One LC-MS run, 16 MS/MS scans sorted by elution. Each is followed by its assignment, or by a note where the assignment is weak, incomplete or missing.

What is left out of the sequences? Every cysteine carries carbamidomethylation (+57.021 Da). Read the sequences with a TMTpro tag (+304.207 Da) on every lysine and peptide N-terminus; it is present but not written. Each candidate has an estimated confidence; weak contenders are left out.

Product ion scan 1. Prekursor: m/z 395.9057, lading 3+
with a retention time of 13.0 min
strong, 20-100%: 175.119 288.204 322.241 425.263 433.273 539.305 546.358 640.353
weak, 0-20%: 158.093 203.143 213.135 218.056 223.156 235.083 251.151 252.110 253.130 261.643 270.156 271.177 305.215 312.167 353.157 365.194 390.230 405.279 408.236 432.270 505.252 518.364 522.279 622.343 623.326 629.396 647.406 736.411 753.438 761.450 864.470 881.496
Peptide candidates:
1) QLTNHIR	confident
Fragment ions:
- 158.093: y1-NH3
- 175.119: y1
- 213.135: y3^2+
- 223.156: HI-CO internal
- 251.151: HI internal
- 252.110: NH internal
- 261.643: y4-NH3^2+
- 270.156: y4^2+
- 271.177: y2-NH3
- 288.204: y2
- 305.215: tag ion
- 312.167: y5-NH3^2+
- 353.157: TNH internal
- 365.194: NHI internal
- 390.230: prec-NH3^3+
- 405.279: a1
- 408.236: y3-NH3
- 425.263: y3
- 433.273: b1
- 518.364: a2
- 522.279: y4-NH3
- 539.305: y4
- 546.358: b2
- 622.343: y5-H2O
- 623.326: y5-NH3
- 629.396: b3-H2O
- 640.353: y5
- 647.406: b3
- 736.411: y6-NH3
- 753.438: y6
- 761.450: b4

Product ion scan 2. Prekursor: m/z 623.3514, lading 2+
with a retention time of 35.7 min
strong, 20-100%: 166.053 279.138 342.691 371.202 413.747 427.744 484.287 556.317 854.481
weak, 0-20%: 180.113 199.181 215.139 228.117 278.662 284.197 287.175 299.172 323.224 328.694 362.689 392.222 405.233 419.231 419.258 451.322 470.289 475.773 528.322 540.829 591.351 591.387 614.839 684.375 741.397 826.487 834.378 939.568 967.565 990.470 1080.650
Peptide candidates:
1) NHQGLLLM[+15.9949]	confident
Fragment ions:
- 166.053: y1
- 215.139: y2-CH4SO
- 279.138: y2
- 284.197: GLL internal
- 299.172: QGL internal
- 362.689: b4-NH3^2+
- 371.202: b4^2+
- 392.222: y3
- 419.231: b5-NH3^2+
- 419.258: b1
- 427.744: b5^2+
- 475.773: b6-NH3^2+
- 484.287: b6^2+
- 528.322: a2
- 540.829: b7^2+
- 556.317: b2
- 591.351: prec-CH4SO^2+
- 614.839: prec-NH3^2+
- 684.375: b3
- 741.397: b4
- 826.487: a5
- 854.481: b5
- 939.568: a6
- 967.565: b6
- 1080.650: b7

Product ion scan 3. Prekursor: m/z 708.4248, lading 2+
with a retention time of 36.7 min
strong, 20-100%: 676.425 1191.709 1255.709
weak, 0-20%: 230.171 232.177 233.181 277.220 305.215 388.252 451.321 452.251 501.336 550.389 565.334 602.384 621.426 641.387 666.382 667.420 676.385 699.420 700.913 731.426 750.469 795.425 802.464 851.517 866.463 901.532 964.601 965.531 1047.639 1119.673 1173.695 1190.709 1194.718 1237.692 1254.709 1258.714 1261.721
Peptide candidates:
1) M[+15.9949]LTEAVK	confident
Fragment ions:
- 305.215: tag ion
- 451.321: y1
- 452.251: b1
- 501.336: b2-CH4SO
- 550.389: y2
- 565.334: b2
- 602.384: b3-CH4SO
- 621.426: y3
- 666.382: b3
- 676.425: prec-CH4SO^2+
- 699.420: prec-H2O^2+
- 731.426: b4-CH4SO
- 750.469: y4
- 795.425: b4
- 802.464: b5-CH4SO
- 851.517: y5
- 866.463: b5
- 901.532: b6-CH4SO
- 964.601: y6
- 965.531: b6

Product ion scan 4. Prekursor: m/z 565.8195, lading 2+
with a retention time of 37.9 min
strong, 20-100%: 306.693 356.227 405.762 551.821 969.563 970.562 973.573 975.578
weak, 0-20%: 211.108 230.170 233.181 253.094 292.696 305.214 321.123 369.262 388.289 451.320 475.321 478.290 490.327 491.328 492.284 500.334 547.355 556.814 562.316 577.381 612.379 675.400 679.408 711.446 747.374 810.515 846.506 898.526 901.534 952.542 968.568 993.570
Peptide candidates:
1) LGHVVMGN	unlikely
Fragment ions:
- 305.214: tag ion
- 321.123: y3
- 356.227: b4^2+
- 405.762: b5^2+
- 475.321: b2
- 556.814: prec-H2O^2+
- 612.379: b3
- 711.446: b4
- 810.515: b5

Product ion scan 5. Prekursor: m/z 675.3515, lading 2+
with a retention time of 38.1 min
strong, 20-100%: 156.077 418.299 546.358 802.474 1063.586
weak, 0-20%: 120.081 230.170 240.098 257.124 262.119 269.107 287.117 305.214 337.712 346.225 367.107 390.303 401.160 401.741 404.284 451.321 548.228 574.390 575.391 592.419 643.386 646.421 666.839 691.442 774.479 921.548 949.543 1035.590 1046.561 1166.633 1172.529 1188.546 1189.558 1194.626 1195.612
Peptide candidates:
1) LQQQFNMH	confident
Fragment ions:
- 120.081: F immonium
- 156.077: y1
- 257.124: QQ internal
- 262.119: FN internal
- 269.107: y2-H2O
- 287.117: y2
- 305.214: tag ion
- 390.303: a1
- 401.160: y3
- 418.299: b1
- 546.358: b2
- 548.228: y4
- 646.421: a3
- 666.839: prec-NH3^2+
- 774.479: a4
- 802.474: b4
- 921.548: a5
- 949.543: b5
- 1035.590: a6
- 1046.561: b6-NH3
- 1063.586: b6
- 1166.633: a7
- 1194.626: b7

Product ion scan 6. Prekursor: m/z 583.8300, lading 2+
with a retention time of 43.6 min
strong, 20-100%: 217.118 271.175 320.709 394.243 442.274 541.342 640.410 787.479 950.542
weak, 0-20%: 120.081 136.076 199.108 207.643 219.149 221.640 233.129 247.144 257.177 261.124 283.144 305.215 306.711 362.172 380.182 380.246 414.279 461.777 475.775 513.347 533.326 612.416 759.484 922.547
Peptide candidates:
1) HVVFYPT	probable
Fragment ions:
- 120.081: F immonium
- 136.076: Y immonium
- 199.108: y2-H2O
- 217.118: y2
- 219.149: VF-CO internal
- 233.129: YP-CO internal
- 247.144: VF internal
- 261.124: YP internal
- 305.215: tag ion
- 362.172: y3-H2O
- 380.182: y3
- 394.243: b4^2+
- 414.279: a1
- 442.274: b1
- 475.775: b5^2+
- 513.347: a2
- 541.342: b2
- 612.416: a3
- 640.410: b3
- 759.484: a4
- 787.479: b4
- 922.547: a5
- 950.542: b5

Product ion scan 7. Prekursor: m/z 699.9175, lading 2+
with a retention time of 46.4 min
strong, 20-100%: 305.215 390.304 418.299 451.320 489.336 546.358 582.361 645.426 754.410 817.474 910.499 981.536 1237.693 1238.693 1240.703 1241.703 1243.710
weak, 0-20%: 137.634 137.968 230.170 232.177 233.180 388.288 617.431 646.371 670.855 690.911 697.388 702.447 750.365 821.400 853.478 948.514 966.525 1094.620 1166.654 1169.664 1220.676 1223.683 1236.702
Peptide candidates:
1) IAGVGDMK	confident
Fragment ions:
- 305.215: tag ion
- 390.304: a1
- 418.299: b1
- 451.320: y1
- 489.336: b2
- 546.358: b3
- 582.361: y2
- 617.431: a4
- 645.426: b4
- 690.911: prec-H2O^2+
- 697.388: y3
- 702.447: b5
- 754.410: y4
- 817.474: b6
- 853.478: y5
- 910.499: y6
- 948.514: b7
- 981.536: y7

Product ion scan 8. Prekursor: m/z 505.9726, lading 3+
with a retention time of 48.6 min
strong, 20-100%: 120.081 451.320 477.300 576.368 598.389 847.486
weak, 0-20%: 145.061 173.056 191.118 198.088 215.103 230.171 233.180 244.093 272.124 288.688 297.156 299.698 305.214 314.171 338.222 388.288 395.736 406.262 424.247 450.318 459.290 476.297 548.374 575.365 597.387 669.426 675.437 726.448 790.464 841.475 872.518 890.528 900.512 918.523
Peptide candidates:
1) TAVVDGAFK	confident
Fragment ions:
- 120.081: F immonium
- 145.061: DG-CO internal
- 173.056: DG internal
- 215.103: VD internal
- 244.093: DGA internal
- 272.124: VDG internal
- 299.698: y2^2+
- 305.214: tag ion
- 314.171: VVD internal
- 406.262: b1
- 451.320: y1
- 459.290: b2-H2O
- 477.300: b2
- 548.374: a3
- 576.368: b3
- 598.389: y2
- 669.426: y3
- 675.437: b4
- 726.448: y4
- 790.464: b5
- 841.475: y5
- 847.486: b6
- 890.528: a7
- 900.512: b7-H2O
- 918.523: b7

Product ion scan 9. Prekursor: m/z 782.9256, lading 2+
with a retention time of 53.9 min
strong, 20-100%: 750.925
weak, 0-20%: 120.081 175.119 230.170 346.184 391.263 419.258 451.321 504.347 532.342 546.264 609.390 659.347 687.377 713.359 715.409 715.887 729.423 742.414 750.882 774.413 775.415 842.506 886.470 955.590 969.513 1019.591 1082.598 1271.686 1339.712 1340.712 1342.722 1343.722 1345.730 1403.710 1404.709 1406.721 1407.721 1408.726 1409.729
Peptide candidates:
1) NLM[+15.9949]NLLAENGR	probable
Fragment ions:
- 175.119: y1
- 346.184: y3
- 391.263: a1
- 419.258: b1
- 504.347: a2
- 532.342: b2
- 546.264: y5
- 659.347: y6
- 729.423: b4-CH4SO
- 750.925: prec-CH4SO^2+
- 774.413: prec-NH3^2+
- 775.415: b4-H2O
- 842.506: b5-CH4SO
- 886.470: y8
- 955.590: b6-CH4SO
- 969.513: y9-CH4SO
- 1019.591: b6
- 1082.598: y10-CH4SO

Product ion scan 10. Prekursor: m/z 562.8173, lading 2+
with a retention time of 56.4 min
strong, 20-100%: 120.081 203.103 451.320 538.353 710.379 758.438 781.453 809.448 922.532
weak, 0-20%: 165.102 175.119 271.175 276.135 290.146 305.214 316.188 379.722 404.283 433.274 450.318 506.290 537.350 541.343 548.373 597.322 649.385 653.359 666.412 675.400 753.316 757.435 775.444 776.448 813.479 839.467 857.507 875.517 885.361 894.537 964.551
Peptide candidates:
1) NSFGVIPS	probable
Fragment ions:
- 120.081: F immonium
- 203.103: y2
- 305.214: tag ion
- 316.188: y3
- 506.290: b2
- 653.359: b3
- 710.379: b4
- 781.453: a5
- 809.448: b5
- 894.537: a6
- 922.532: b6

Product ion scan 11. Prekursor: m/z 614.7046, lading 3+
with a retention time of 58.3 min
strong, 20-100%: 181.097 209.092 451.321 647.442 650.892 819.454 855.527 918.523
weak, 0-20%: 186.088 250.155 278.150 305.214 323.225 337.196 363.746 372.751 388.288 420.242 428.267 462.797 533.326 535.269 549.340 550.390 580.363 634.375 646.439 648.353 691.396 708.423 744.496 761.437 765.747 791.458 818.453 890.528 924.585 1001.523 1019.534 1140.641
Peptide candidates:
1) DLTGQVPT[-18.0106]PPVK	probable
Fragment ions:
- 181.097: PT[-18.0106] internal
- 186.088: GQ internal
- 278.150: PT[-18.0106]P internal
- 305.214: tag ion
- 372.751: y4^2+
- 420.242: b1
- 451.321: y1
- 462.797: y6^2+
- 533.326: b2
- 550.390: y2
- 634.375: b3
- 647.442: y3
- 691.396: b4
- 744.496: y4
- 791.458: a5
- 819.454: b5
- 890.528: a6
- 918.523: b6
- 924.585: y6

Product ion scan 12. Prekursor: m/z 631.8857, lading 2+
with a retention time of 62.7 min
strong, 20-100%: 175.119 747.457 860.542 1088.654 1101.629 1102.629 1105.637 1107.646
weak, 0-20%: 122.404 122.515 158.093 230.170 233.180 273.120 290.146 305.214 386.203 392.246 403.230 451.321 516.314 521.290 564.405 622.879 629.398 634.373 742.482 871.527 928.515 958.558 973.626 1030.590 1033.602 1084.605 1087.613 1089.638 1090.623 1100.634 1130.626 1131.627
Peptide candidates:
1) SQ[+0.9840]LLILDR	probable
2) SQ[+0.9840]LLIIDR	unlikely
Fragment ions for the first candidate:
- 158.093: y1-NH3
- 175.119: y1
- 273.120: y2-NH3
- 290.146: y2
- 305.214: tag ion
- 386.203: y3-NH3
- 392.246: b1
- 403.230: y3
- 516.314: y4
- 521.290: b2
- 622.879: prec-H2O^2+
- 629.398: y5
- 634.373: b3
- 742.482: y6
- 747.457: b4
- 860.542: b5
- 871.527: y7
- 973.626: b6
- 1088.654: b7

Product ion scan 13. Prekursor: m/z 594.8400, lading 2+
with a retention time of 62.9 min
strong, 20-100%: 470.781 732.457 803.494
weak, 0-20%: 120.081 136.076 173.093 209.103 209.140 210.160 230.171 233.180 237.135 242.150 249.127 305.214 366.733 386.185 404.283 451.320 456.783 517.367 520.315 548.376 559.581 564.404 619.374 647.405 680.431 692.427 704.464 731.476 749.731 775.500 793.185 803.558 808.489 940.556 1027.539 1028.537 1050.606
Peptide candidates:
1) LSNLAHVM	confident
Fragment ions:
- 209.103: AH internal
- 209.140: HV-CO internal
- 237.135: HV internal
- 249.127: y2
- 305.214: tag ion
- 386.185: y3
- 470.781: b6^2+
- 520.315: b7^2+
- 619.374: b3
- 704.464: a4
- 732.457: b4
- 775.500: a5
- 803.494: b5
- 940.556: b6

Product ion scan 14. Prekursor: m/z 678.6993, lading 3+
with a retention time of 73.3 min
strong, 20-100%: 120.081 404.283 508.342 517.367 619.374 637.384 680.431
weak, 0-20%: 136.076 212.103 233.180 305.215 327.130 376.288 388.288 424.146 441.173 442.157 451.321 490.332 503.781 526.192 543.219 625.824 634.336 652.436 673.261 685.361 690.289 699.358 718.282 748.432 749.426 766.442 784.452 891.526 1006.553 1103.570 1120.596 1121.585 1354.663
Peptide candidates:
1) VLYPNDN[-17.0265]FFEGK	likely
Fragment ions:
- 120.081: F immonium
- 136.076: Y immonium
- 212.103: PN internal
- 305.215: tag ion
- 327.130: PND internal
- 376.288: a1
- 404.283: b1
- 424.146: PNDN[-17.0265] internal
- 451.321: y1
- 490.332: y2-H2O
- 508.342: y2
- 517.367: b2
- 619.374: y3-H2O
- 637.384: y3
- 652.436: a3
- 680.431: b3
- 718.282: PNDN[-17.0265]FF internal
- 766.442: y4-H2O
- 784.452: y4
- 891.526: b5
- 1006.553: b6
- 1103.570: b7
- 1354.663: y9

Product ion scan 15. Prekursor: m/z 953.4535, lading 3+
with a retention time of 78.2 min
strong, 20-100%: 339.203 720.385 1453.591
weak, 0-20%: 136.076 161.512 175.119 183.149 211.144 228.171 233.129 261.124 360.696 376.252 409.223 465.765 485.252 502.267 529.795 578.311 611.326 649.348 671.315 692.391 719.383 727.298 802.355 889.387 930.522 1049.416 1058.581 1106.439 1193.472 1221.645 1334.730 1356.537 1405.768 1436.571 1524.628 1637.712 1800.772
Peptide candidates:
1) ASDAAPLQYLAPYSGCSMGEYFR	confident
Fragment ions:
- 136.076: Y immonium
- 175.119: y1
- 183.149: PL-CO internal
- 211.144: PL internal
- 233.129: PY-CO internal
- 261.124: PY internal
- 339.203: PLQ internal
- 376.252: b1
- 485.252: y3
- 502.267: PLQY internal
- 578.311: b3
- 649.348: b4
- 671.315: y5
- 692.391: a5
- 720.385: b5
- 727.298: y12^2+
- 802.355: y6
- 889.387: y7
- 930.522: b7
- 1049.416: y8
- 1058.581: b8
- 1106.439: y9
- 1193.472: y10
- 1221.645: b9
- 1334.730: b10
- 1356.537: y11
- 1405.768: b11
- 1436.571: y12-NH3
- 1453.591: y12
- 1524.628: y13
- 1637.712: y14
- 1800.772: y15

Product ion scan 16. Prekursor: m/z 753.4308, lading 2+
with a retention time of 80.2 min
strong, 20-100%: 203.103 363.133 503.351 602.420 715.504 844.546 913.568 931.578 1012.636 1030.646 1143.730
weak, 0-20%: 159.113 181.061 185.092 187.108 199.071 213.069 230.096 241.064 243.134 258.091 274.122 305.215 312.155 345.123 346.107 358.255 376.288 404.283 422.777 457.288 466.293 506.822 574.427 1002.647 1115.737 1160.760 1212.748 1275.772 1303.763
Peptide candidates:
1) VVVIESVLCPS	confident
Fragment ions:
- 159.113: SV-CO internal
- 185.092: y2-H2O
- 187.108: SV internal
- 203.103: y2
- 230.096: CP-CO internal
- 243.134: IE internal
- 258.091: CP internal
- 274.122: LC internal
- 305.215: tag ion
- 345.123: y3-H2O
- 363.133: y3
- 376.288: a1
- 404.283: b1
- 503.351: b2
- 574.427: a3
- 602.420: b3
- 715.504: b4
- 844.546: b5
- 913.568: b6-H2O
- 931.578: b6
- 1002.647: a7
- 1012.636: b7-H2O
- 1030.646: b7
- 1115.737: a8
- 1143.730: b8
- 1275.772: a9
- 1303.763: b9

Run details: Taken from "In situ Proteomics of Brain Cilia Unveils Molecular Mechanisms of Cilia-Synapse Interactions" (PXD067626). Origin (species): Mus musculus. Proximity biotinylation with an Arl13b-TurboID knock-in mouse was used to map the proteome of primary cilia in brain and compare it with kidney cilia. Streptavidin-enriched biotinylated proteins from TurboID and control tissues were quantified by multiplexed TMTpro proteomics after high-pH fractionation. The sample: extract: streptavidin-enriched biotinylated proteins; fraction: fraction 7. Enzymatic digestion was performed using trypsin. Fragmentation = HCD.